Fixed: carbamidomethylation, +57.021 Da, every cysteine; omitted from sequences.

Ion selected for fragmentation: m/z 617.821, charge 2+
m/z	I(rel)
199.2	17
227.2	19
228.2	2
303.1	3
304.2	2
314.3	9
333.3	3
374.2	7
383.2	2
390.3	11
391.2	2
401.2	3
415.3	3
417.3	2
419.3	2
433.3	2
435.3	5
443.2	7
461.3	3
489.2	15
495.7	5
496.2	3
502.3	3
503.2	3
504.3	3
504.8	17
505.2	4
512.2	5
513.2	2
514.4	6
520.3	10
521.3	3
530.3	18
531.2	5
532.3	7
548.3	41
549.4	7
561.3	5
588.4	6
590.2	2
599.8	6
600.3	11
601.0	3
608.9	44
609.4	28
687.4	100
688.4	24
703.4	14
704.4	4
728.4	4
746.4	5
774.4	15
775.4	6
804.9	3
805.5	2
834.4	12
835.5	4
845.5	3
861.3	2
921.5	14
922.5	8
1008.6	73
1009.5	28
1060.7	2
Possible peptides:
1. LLSFADVDAQR, 0.99
Formula: C54H87N15O18
Calculated mass: 1233.6354 Da
Bond coverage: 10 of 10
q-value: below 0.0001
Species: Prymnesium parvum
Peak labels:
199.2	a2
227.2	b2
303.1	y2
314.3	b3
374.2	y3
433.3	a4
443.2	b4-H2O
461.3	b4
489.2	y4
504.8	y9^2
514.4	b5-H2O
532.3	b5
561.3	y10^2
588.4	y5
608.9	precursor-H2O^2
703.4	y6
704.4	y6 isotope
728.4	b7-H2O
746.4	b7
774.4	y7
775.4	y7 isotope
921.5	y8
922.5	y8 isotope
1008.6	y9
1009.5	y9 isotope
1060.7	b10

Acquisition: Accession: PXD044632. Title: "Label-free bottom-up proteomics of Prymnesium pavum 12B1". The sample under study is from Prymnesium parvum. Recorded for this sample: strain: 12B1; material: lyophilized cell pellet; extract: tryptic peptides (urea/SDS lysate). Cleaved with trypsin. Mass spectrometer Orbitrap Fusion, fragmentation CID. Fragment tolerance: 0.5 m/z.